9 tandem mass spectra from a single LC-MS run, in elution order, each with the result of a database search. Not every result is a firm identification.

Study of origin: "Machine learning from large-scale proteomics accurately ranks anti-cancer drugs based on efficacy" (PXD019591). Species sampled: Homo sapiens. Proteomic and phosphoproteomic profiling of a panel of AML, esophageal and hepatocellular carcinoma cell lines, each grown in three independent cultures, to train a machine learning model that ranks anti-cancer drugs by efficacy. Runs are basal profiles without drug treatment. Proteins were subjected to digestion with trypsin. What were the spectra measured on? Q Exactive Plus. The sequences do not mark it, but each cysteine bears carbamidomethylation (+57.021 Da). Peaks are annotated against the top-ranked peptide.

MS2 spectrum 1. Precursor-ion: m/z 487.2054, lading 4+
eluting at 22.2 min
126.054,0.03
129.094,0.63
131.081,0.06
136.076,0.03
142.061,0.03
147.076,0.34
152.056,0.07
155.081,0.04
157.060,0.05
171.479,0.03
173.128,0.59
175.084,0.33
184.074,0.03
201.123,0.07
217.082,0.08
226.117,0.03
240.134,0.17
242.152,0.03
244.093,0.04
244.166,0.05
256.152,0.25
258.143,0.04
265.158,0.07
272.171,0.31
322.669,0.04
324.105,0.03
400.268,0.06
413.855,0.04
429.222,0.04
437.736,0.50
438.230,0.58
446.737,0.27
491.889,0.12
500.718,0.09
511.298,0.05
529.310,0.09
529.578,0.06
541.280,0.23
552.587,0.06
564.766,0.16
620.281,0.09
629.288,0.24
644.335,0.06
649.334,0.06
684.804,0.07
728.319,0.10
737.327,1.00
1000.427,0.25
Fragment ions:
| m/z | ion |
|---|---|
| 272.171 | y_2 |
| 400.268 | y_3 |
| 529.310 | y_4 |
| 265.158 | y_4²⁺ |
| 644.335 | y_5 |
| 322.669 | y_5²⁺ |
| 511.298 | y_4-H2O |
| 256.152 | y_4-H2O²⁺ |
| 1000.427 | y_9-H3PO4 |
| 500.718 | y_9-H3PO4²⁺ |
| 564.766 | y_10-H3PO4²⁺ |
| 629.288 | y_11-H3PO4²⁺ |
| 737.327 | y_13-H3PO4²⁺ |
| 157.060 | b_2-H2O |
| 244.093 | b_3-H2O |
| 147.076 | a_2 |
| 173.128 | internal SI-CO |
| 201.123 | internal SI |
| 217.082 | internal SE |
| 240.134 | internal EK-H2O |
| 258.143 | internal EK |
Likeliest peptide: SSSISEEKGDS(ph)DDEKPR
Estimated confidence: confident
PTMs: phosphorylation on S11; Monoisotopic mass: 1944.7950 Da; Error: -1.3 ppm; Share of listed intensity explained: 53%; Backbone bonds with an ion: 4 of 16; Taxon: Homo sapiens; Observed mass: 1944.792 Da

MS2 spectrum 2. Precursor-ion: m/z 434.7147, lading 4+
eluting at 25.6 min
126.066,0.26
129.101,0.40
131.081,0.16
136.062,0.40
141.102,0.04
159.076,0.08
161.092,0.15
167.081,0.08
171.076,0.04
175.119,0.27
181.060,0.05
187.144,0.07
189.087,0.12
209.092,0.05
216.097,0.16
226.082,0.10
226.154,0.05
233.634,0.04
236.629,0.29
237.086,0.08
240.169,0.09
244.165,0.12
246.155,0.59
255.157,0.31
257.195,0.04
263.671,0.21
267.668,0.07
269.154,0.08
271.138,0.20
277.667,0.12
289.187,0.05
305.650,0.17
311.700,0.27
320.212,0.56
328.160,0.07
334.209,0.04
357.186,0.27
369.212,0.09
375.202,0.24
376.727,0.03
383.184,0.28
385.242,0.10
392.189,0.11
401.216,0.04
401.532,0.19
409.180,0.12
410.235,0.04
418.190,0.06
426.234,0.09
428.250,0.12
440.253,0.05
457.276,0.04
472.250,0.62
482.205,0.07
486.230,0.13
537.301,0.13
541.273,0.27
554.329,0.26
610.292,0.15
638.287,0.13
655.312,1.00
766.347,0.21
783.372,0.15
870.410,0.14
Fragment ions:
| m/z | ion |
|---|---|
| 175.119 | y_1 |
| 246.155 | y_2 |
| 375.202 | y_3 |
| 472.250 | y_4 |
| 236.629 | y_4²⁺ |
| 257.195 | b_2 |
| 129.101 | b_2²⁺ |
| 554.329 | b_5 |
| 277.667 | b_5²⁺ |
| 334.209 | b_6²⁺ |
| 428.250 | b_8²⁺ |
| 357.186 | y_3-H2O |
| 541.273 | y_5-H3PO4 |
| 271.138 | y_5-H3PO4²⁺ |
| 655.312 | y_6-H3PO4 |
| 328.160 | y_6-H3PO4²⁺ |
| 783.372 | y_7-H3PO4 |
| 392.189 | y_7-H3PO4²⁺ |
| 870.410 | y_8-H3PO4 |
| 486.230 | y_9-H3PO4²⁺ |
| 240.169 | b_2-NH3 |
| 369.212 | b_3-NH3 |
| 233.634 | b_4-NH3²⁺ |
| 537.301 | b_5-NH3 |
| 269.154 | b_5-NH3²⁺ |
| 161.092 | internal TS-CO |
| 171.076 | internal TS-H2O |
| 189.087 | internal TS |
| 216.097 | internal SQ |
| 426.234 | internal KEPA |
Likeliest peptide: KKEPAITSQNS(ph)PEAR
Estimated confidence: confident
PTMs: phosphorylation on S11; Monoisotopic mass: 1734.8302 Da; Error: -0.3 ppm; Share of listed intensity explained: 57%; Backbone bonds with an ion: 8 of 14; Taxon: Homo sapiens; Observed mass: 1734.830 Da

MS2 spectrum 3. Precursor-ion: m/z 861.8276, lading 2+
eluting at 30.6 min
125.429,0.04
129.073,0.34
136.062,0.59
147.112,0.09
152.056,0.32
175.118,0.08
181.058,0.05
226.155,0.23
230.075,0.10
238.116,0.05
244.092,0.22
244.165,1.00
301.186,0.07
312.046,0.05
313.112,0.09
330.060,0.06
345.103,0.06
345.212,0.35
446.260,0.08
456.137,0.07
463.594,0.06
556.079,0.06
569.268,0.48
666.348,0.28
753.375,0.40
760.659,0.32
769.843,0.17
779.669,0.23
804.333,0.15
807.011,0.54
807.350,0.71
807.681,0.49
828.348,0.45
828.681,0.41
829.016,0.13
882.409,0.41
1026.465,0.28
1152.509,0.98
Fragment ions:
| m/z | ion |
|---|---|
| 147.112 | y_1 |
| 244.165 | y_2 |
| 345.212 | y_3 |
| 446.260 | y_4 |
| 666.348 | y_6 |
| 753.375 | y_7 |
| 882.409 | y_8 |
| 1026.465 | y_10 |
| 244.092 | b_3 |
| 226.155 | y_2-H2O |
| 1152.509 | y_12-H3PO4 |
| 456.137 | b_5-NH3 |
| 345.103 | internal DND |
Likeliest peptide: GADNDGS(ph)GSESGYTTPK
Estimated confidence: confident
PTMs: phosphorylation on S7; Monoisotopic mass: 1721.6418 Da; Error: -0.7 ppm; Share of listed intensity explained: 42%; Backbone bonds with an ion: 9 of 16; Taxon: Homo sapiens; Observed mass: 1721.641 Da

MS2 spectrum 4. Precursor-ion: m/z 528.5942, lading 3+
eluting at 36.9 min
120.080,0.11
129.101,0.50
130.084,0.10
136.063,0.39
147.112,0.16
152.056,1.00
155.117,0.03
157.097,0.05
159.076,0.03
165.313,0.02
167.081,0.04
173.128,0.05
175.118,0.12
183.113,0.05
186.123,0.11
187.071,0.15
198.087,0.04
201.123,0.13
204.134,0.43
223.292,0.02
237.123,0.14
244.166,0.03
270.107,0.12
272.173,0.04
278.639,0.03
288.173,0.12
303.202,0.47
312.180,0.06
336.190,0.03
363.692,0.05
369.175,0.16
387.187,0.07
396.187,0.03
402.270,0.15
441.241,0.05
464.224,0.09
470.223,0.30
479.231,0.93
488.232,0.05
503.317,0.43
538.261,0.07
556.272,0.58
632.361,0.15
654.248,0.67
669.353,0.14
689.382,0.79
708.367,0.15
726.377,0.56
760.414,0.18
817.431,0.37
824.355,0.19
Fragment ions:
| m/z | ion |
|---|---|
| 147.112 | y_1 |
| 204.134 | y_2 |
| 303.202 | y_3 |
| 402.270 | y_4 |
| 503.317 | y_5 |
| 632.361 | y_6 |
| 689.382 | y_7 |
| 760.414 | y_8 |
| 654.248 | b_6 |
| 824.355 | b_8 |
| 129.101 | y_1-H2O |
| 130.084 | y_1-NH3 |
| 186.123 | y_2-H2O |
| 336.190 | y_7-H2O²⁺ |
| 183.113 | b_2-NH3 |
| 441.241 | b_5-H3PO4 |
| 556.272 | b_6-H3PO4 |
| 278.639 | b_6-H3PO4²⁺ |
| 669.353 | b_7-H3PO4 |
| 726.377 | b_8-H3PO4 |
| 363.692 | b_8-H3PO4²⁺ |
| 157.097 | internal VG |
| 159.076 | internal GE-CO |
| 173.128 | internal TV-CO |
| 187.071 | internal GE |
| 201.123 | internal TV |
| 387.187 | internal TDLG |
Likeliest peptide: KAAS(ph)TDLGAGETVVGK
Estimated confidence: leaning
Close rivals: KAAST(ph)DLGAGETVVGK [doubtful]
Localization is not certain.
Taxon: Homo sapiens; Observed mass: 1582.761 Da

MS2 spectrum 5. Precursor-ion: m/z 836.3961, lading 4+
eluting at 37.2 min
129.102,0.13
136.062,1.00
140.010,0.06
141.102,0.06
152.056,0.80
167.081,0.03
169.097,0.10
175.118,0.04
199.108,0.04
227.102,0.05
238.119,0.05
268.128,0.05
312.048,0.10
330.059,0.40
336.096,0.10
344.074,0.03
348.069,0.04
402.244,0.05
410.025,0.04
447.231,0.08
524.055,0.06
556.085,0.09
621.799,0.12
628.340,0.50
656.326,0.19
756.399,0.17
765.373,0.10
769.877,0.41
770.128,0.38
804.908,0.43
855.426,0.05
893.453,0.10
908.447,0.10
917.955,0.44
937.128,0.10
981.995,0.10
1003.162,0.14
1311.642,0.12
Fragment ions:
| m/z | ion |
|---|---|
| 175.118 | y_1 |
| 402.244 | y_4 |
| 628.340 | y_6 |
| 756.399 | y_7 |
| 893.453 | y_8 |
| 447.231 | y_8²⁺ |
| 1311.642 | y_12 |
| 656.326 | y_12²⁺ |
| 804.908 | y_15²⁺ |
| 917.955 | y_17²⁺ |
| 981.995 | y_18²⁺ |
| 855.426 | y_24³⁺ |
| 937.128 | y_27³⁺ |
| 1003.162 | y_29³⁺ |
| 169.097 | b_2 |
| 336.096 | b_3 |
| 238.119 | b_3-H3PO4 |
| 141.102 | a_2 |
| 199.108 | internal PT |
| 227.102 | internal PE |
Likeliest peptide: APS(ph)PTSSAGEEGTKKPEPLSPASYHQPEGVAR
Estimated confidence: fairly confident
PTMs: phosphorylation on S3; Monoisotopic mass: 3341.5565 Da; Error: -0.4 ppm; Share of listed intensity explained: 42%; Backbone bonds with an ion: 13 of 31; Taxon: Homo sapiens; Observed mass: 3341.555 Da

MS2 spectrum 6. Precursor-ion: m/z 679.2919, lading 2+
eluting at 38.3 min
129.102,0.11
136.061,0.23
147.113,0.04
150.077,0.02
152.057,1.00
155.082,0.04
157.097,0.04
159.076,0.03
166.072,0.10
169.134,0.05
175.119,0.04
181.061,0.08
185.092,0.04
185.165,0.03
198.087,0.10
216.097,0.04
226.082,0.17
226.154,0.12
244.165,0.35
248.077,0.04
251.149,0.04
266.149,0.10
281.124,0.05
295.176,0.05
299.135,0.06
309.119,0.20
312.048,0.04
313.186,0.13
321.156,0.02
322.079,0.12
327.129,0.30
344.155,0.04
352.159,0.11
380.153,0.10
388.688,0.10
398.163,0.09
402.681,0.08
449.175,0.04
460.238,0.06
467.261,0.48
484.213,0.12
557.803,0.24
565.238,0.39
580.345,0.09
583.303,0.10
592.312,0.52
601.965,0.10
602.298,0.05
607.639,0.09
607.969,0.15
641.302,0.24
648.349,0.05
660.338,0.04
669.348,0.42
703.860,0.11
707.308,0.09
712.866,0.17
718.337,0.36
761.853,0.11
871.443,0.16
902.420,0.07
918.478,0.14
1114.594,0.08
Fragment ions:
| m/z | ion |
|---|---|
| 147.113 | y_1 |
| 244.165 | y_2 |
| 226.154 | b_2 |
| 129.102 | y_1-H2O |
Likeliest peptide: KPY(ph)CNAHYPK
Estimated confidence: leaning
Close rivals: KPYCNAHY(ph)PK [doubtful]
Localization is not certain.
Observed mass: 1356.569 Da

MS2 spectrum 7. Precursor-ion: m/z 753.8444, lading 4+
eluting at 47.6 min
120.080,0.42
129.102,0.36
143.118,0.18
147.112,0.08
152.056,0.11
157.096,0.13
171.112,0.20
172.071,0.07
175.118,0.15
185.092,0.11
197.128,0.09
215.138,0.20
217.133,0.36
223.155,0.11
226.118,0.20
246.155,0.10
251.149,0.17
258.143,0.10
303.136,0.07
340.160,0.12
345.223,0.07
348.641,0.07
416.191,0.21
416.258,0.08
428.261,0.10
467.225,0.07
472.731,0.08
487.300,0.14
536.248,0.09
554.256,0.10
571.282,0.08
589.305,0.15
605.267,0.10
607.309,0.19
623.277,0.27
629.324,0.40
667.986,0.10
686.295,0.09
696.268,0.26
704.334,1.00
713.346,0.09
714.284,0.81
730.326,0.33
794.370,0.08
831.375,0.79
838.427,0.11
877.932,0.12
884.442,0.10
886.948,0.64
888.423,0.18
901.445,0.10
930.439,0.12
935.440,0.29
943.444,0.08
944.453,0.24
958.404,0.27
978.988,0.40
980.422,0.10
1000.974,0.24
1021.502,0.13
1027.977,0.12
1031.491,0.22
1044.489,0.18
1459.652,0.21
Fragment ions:
| m/z | ion |
|---|---|
| 147.112 | y_1 |
| 629.324 | y_6 |
| 1027.977 | y_20²⁺ |
| 251.149 | b_2 |
| 467.225 | b_4 |
| 554.256 | b_5 |
| 714.284 | b_6 |
| 958.404 | b_8 |
| 129.102 | y_1-H2O |
| 258.143 | y_3-NH3 |
| 884.442 | y_9-H3PO4 |
| 1021.502 | y_10-H3PO4 |
| 838.427 | y_17-H3PO4²⁺ |
| 886.948 | y_18-H3PO4²⁺ |
| 978.988 | y_20-H3PO4²⁺ |
| 536.248 | b_5-H2O |
| 696.268 | b_6-H2O |
| 348.641 | b_6-H2O²⁺ |
| 223.155 | a_2 |
| 686.295 | a_6 |
| 340.160 | internal PGGQ |
| 120.080 | Imm-F |
Likeliest peptide: HISESCPFPSPGGQLAEVHSVS(ph)PEQGAK
Estimated confidence: tentative
Close rivals: HISESCPFPSPGGQLAEVHS(ph)VSPEQGAK [doubtful]
Localization is not certain.
Taxon: Homo sapiens; Observed mass: 3011.348 Da

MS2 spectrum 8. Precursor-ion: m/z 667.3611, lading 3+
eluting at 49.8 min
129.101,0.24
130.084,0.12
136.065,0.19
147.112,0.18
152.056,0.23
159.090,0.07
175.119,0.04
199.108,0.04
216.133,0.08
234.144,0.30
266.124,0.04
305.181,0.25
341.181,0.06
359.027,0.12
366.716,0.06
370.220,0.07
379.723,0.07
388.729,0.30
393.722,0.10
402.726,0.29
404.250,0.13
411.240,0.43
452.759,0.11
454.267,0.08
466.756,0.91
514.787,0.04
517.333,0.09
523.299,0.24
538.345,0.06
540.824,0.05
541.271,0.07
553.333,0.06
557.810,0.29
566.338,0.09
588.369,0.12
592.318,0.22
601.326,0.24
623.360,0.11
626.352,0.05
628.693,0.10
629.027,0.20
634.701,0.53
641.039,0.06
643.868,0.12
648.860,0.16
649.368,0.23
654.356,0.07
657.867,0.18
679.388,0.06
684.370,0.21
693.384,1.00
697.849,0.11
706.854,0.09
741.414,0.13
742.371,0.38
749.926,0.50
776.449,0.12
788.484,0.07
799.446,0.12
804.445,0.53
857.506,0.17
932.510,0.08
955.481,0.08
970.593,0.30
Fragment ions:
| m/z | ion |
|---|---|
| 147.112 | y_1 |
| 234.144 | y_2 |
| 305.181 | y_3 |
| 404.250 | y_4 |
| 517.333 | y_5 |
| 588.369 | y_6 |
| 788.484 | y_8 |
| 955.481 | y_9 |
| 370.220 | b_4 |
| 566.338 | b_6 |
| 804.445 | b_8 |
| 402.726 | b_8²⁺ |
| 932.510 | b_9 |
| 466.756 | b_9²⁺ |
| 523.299 | b_10²⁺ |
| 706.854 | b_13²⁺ |
| 742.371 | b_14²⁺ |
| 129.101 | y_1-H2O |
| 130.084 | y_1-NH3 |
| 216.133 | y_2-H2O |
| 857.506 | y_9-H3PO4 |
| 970.593 | y_10-H3PO4 |
| 393.722 | b_8-H2O²⁺ |
| 514.787 | b_10-NH3²⁺ |
| 557.810 | b_11-H3PO4²⁺ |
| 601.326 | b_12-H3PO4²⁺ |
| 657.867 | b_13-H3PO4²⁺ |
| 697.849 | b_13-H2O²⁺ |
| 693.384 | b_14-H3PO4²⁺ |
| 749.926 | b_15-H3PO4²⁺ |
| 538.345 | a_6 |
| 776.449 | a_8 |
| 634.701 | precursor-H3PO4³⁺ |
| 266.124 | internal HQ |
Likeliest peptide: GGVRPVTHQLS(ph)SLALVASK
Estimated confidence: fairly confident
PTMs: phosphorylation on S11; Monoisotopic mass: 1999.0616 Da; Error: -0.1 ppm; Share of listed intensity explained: 68%; Backbone bonds with an ion: 12 of 18; Taxon: Homo sapiens; Observed mass: 1999.061 Da

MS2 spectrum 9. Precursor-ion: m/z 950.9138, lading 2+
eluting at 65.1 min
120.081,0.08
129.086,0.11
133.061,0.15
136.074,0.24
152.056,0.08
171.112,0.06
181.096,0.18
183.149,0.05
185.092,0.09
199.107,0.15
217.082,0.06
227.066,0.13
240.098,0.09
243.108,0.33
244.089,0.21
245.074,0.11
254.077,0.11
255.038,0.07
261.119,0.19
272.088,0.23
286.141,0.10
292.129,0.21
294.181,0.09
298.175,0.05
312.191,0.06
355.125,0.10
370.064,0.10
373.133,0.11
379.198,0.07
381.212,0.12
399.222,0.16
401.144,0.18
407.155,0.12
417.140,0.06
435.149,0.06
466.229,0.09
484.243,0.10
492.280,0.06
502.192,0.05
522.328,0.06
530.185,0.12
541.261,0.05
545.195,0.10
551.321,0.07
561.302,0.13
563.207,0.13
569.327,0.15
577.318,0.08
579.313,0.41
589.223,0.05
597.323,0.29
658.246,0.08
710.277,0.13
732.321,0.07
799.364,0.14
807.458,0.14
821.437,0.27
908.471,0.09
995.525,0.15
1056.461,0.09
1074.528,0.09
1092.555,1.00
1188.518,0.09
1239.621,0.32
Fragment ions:
| m/z | ion |
|---|---|
| 133.061 | y_1 |
| 261.119 | y_2 |
| 185.092 | b_2 |
| 286.141 | b_3 |
| 484.243 | b_5 |
| 597.323 | b_6 |
| 807.458 | b_8 |
| 995.525 | b_10 |
| 243.108 | y_2-H2O |
| 244.089 | y_2-NH3 |
| 373.133 | y_3-NH3 |
| 466.229 | b_5-H2O |
| 579.313 | b_6-H2O |
| 569.327 | a_6 |
| 294.181 | internal PTL-H2O |
| 298.175 | internal PLS |
| 312.191 | internal PTL |
| 399.222 | internal PLST |
| 522.328 | internal PTLPL |
| 120.081 | Imm-F |
Likeliest peptide: SPTPTLPLSTSS(ph)FDEQN
Estimated confidence: tentative
Close rivals: SPTPTLPLSTS(ph)SFDEQN [doubtful]; SPTPTLPLS(ph)TSSFDEQN [doubtful]; SPTPTLPLST(ph)SSFDEQN [doubtful]
Localization is not certain.
Taxon: Homo sapiens; Observed mass: 1899.813 Da